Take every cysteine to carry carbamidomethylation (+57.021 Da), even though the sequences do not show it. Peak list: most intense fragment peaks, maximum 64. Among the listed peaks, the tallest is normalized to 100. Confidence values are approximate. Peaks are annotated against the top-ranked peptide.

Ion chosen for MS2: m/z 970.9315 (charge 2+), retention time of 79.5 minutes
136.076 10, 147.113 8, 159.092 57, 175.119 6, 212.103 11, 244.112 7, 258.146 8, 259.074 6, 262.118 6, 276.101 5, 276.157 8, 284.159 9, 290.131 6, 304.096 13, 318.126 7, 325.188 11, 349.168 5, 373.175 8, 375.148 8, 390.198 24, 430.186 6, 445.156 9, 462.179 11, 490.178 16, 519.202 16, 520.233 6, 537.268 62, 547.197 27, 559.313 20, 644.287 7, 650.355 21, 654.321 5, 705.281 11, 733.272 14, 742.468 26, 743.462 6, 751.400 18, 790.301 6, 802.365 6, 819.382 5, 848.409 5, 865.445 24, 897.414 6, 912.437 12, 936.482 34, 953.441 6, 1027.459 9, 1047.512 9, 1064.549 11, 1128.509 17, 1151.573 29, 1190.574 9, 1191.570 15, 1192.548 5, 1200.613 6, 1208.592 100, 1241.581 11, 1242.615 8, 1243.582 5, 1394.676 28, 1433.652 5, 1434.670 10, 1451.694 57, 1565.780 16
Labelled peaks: 147.113 is y1, 276.157 is y2, 390.198 is y3, 537.268 is y4, 650.355 is y5, 751.400 is y6, 865.445 is y7, 936.482 is y8, 1064.549 is y9, 1151.573 is y10, 1208.592 is y11, 1394.676 is y12, 1451.694 is y13, 819.382 is y14^2, 304.096 is b3, 490.178 is b4, 547.197 is b5, 733.272 is b6, 790.301 is b7, 258.146 is y2-H2O, 373.175 is y3-NH3, 520.233 is y4-NH3, 848.409 is y7-NH3, 1047.512 is y9-NH3, 1190.574 is y11-H2O, 1191.570 is y11-NH3, 1434.670 is y13-NH3, 276.101 is a3, 462.179 is a4, 519.202 is a5, 705.281 is a6, 262.118 is internal FN, 290.131 is internal MW-CO, 318.126 is internal MW, 375.148 is internal GMW, 430.186 is internal WGW, 159.092 is Imm-W
Candidates, best first:
#1 N[Deamidated]GMWGWGSQANTIFNEK, 98%
Modifications: deamidation on N1; Error: -2.0 ppm; Matched intensity: 74%; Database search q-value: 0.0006; Protein: Lipolytic enzyme, G-D-S-L family (PBR_1745, D8DYC4); Taxon: Segatella baroniae; Neutral mass: 1939.848 Da

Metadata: Taxon: Segatella baroniae B14. The sample: strain: B14; material: cells; medium: M2-B. Digestion of the proteins employed trypsin. MS instrument: Q Exactive HF | fragmentation: HCD.